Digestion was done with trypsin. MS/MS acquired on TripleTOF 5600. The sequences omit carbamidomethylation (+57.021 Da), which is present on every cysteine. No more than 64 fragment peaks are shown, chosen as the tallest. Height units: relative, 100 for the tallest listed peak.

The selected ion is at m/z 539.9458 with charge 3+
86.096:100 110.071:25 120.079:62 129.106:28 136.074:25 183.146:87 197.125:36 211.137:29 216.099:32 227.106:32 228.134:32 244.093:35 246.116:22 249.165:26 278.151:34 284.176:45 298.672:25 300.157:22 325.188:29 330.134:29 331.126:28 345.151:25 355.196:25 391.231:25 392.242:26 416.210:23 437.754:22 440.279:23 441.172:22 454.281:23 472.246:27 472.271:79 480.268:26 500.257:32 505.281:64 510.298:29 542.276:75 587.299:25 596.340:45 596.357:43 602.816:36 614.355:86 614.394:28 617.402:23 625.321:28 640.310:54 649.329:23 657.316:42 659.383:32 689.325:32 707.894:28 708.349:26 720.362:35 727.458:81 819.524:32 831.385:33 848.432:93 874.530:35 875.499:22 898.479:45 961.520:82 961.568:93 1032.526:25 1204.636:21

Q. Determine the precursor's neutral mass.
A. In daltons, 1616.816, from (m/z − 1.00728) × 3.

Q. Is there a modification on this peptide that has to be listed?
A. No, none to report.

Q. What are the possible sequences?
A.
1. GQATDIAIQAEEIMK (confidence 0.99)

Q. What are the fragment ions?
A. 86.096 imm(L/I); 848.432 y7; 961.520 y8; 898.479 b9; 657.316 b7; 720.362 y6; 278.151 y2; 831.385 y7-NH3; 472.246 y8-H2O++; 708.349 y13-NH3++; 391.231 y3; 1032.526 y9; 649.329 y5; 300.157 int(DIA)

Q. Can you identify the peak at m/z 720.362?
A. The ion y6 gives the peak at m/z 720.362; it corresponds to the last 6 residues (AEEIMK), charge 1+.

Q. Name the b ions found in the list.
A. b7 and b9.

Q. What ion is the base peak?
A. That's imm(L/I) at m/z 86.096, in other words the immonium ion of leucine or isoleucine.